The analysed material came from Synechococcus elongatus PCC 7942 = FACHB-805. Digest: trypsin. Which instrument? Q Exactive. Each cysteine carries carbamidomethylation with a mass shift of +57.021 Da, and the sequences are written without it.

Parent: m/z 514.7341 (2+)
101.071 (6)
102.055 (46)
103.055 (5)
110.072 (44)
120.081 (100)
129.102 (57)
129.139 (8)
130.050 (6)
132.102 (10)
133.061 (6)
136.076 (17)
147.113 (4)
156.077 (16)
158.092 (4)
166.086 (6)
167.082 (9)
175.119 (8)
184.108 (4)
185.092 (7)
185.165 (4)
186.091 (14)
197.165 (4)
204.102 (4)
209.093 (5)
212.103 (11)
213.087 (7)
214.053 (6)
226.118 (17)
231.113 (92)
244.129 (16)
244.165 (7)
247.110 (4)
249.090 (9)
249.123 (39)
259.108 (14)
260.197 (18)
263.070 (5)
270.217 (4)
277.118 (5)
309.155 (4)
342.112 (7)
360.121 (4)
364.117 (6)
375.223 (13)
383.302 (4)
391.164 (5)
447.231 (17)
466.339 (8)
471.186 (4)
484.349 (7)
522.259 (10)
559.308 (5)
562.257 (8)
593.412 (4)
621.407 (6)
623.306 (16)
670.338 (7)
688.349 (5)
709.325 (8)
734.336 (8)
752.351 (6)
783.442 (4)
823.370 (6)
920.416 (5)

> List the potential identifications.
EFETM(+15.99)DKL
Confidence: firm, 99%
Other contenders: none

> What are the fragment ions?
y1 at 132.102; y2 at 260.197; y3 at 375.223; y4 at 522.259; y5 at 623.306; y6 at 752.351; b2 at 277.118; y5-64 at 559.308; y6-64 at 688.349; y6-18 at 734.336; b2-18 at 259.108; a1 at 102.055; a2 at 249.123; TM(+15.99)D internal at 364.117; M(+15.99)DK internal at 391.164; F immonium at 120.081

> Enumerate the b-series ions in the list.
b2.